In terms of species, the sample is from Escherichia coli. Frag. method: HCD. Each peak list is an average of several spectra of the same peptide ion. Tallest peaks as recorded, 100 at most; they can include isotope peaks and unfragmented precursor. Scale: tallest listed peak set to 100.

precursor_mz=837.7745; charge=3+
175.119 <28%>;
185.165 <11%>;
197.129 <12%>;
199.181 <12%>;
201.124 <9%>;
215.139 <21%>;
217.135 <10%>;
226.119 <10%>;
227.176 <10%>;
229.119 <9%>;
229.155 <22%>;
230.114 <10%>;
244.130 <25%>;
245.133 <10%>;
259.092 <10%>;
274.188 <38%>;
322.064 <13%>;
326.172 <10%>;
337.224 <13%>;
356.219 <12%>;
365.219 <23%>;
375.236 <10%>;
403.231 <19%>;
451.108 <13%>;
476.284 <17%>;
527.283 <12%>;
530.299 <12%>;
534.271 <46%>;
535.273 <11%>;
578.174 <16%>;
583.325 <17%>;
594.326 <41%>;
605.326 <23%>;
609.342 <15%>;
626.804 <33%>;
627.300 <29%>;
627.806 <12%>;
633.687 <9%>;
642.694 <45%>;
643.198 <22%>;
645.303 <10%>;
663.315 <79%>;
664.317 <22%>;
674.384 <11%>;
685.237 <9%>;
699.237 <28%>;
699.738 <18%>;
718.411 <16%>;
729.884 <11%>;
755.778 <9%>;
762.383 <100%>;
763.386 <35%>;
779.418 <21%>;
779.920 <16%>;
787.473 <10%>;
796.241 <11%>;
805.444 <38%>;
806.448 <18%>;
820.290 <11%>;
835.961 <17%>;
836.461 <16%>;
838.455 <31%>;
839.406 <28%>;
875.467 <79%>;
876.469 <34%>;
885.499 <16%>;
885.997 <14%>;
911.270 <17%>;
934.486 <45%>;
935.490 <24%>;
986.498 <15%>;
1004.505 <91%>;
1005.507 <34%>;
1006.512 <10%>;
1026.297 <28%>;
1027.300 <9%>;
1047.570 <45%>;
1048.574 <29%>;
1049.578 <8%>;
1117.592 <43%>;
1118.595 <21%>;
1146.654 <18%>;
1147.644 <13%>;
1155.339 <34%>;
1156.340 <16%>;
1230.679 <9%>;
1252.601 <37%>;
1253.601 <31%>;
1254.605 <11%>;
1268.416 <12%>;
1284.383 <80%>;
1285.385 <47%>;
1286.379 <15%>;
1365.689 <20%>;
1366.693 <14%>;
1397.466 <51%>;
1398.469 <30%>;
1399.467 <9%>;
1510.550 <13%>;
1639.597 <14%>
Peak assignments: 175.119 y1; 375.236 y3; 476.284 y4; 605.326 y5; 718.411 y6; 805.444 y7; 934.486 y8; 1047.570 y9; 1252.601 b10; 626.804 b10^2+; 1365.689 b11; 627.300 b10^2+ isotope; 627.806 b10^2+ 2nd isotope; 806.448 y7 isotope; 935.490 y8 isotope; 1048.574 y9 isotope; 1049.578 y9 2nd isotope; 1253.601 b10 isotope; 1254.605 b10 2nd isotope; 1366.693 b11 isotope
Peptide call: FTQAQREIYDIVLESLETSLR
How sure: almost certain
Other candidates: -
Modifications: none
Molecular formula: C111H179N29O37
Theoretical neutral mass: 2510.3017 Da
Protein: Xaa-Pro aminopeptidase (pepP, P15034)
Location: 283-303
Order not shown by the fragments: F1-D10, S19-L20